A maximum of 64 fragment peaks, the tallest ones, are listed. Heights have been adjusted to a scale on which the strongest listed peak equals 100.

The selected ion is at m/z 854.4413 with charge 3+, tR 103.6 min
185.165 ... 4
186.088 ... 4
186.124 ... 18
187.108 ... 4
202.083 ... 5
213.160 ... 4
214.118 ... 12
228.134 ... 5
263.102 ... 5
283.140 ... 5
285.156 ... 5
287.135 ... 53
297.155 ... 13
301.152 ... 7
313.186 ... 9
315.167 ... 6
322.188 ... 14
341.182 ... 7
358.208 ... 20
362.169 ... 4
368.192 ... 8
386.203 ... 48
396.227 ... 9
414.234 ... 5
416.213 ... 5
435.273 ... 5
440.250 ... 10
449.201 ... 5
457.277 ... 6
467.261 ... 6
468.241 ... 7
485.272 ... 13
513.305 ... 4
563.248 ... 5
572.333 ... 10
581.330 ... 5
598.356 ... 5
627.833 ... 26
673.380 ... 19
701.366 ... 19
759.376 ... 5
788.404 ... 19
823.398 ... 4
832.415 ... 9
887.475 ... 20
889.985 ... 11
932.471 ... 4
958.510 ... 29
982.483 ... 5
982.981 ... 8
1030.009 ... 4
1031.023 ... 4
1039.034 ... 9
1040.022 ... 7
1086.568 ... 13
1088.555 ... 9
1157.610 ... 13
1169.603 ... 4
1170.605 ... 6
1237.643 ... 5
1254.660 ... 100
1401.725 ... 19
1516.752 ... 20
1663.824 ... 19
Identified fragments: 322.188 -> y2 +FR, 435.273 -> y3 +I, 572.333 -> y4 +H, 673.380 -> y5 +T, 788.404 -> y6 +D, 887.475 -> y7 +V, 958.510 -> y8 +A, 1086.568 -> y9 +Q, 1157.610 -> y10 +A, 1254.660 -> y11 +P, 627.833 -> y11^2+, 1401.725 -> y12 +F, 701.366 -> y12^2+, 1516.752 -> y13 +D, 1663.824 -> y14 +F, 832.415 -> y14^2+, 982.483 -> y17^2+ +NSV, 1039.034 -> y18^2+ +L, 1088.555 -> y19^2+ +V, 287.135 -> b3 +TAN, 386.203 -> b4 +V, 485.272 -> b5 +V, 598.356 -> b6 +L, 1237.643 -> y11-NH3, 368.192 -> b4-H2O, 467.261 -> b5-H2O, 468.241 -> b5-NH3, 581.330 -> b6-NH3, 358.208 -> a4, 457.277 -> a5, 185.165 -> int VL-CO, 186.088 -> int AN, 186.124 -> int NV-CO, 187.108 -> int SV, 202.083 -> int NS, 213.160 -> int VL, 214.118 -> int NV, 228.134 -> int LN, 263.102 -> int FD, 283.140 -> int NSV-H2O, 285.156 -> int ANV, 297.155 -> int PAQ, 301.152 -> int NSV, 313.186 -> int NVV, 315.167 -> int LNS, 362.169 -> int VFD, 414.234 -> int VLNS, 449.201 -> int SVFD, 982.981 -> y17^2+ M+1
Putative peptide: TANVVLNSVFDFPAQAVDTHIFR
Chance of being right: 0.99
Formula: C117H177N31O34
Error: -2.1 ppm
Explained intensity: 89%
Precursor neutral mass: 2560.302 Da

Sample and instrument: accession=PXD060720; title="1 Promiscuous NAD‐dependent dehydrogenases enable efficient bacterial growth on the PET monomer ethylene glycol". The specimen is from Paracoccus denitrificans SD1. Recorded for this sample: material: cells. Digestion: trypsin. Instrument and fragmentation method: Orbitrap Exploris 480, HCD.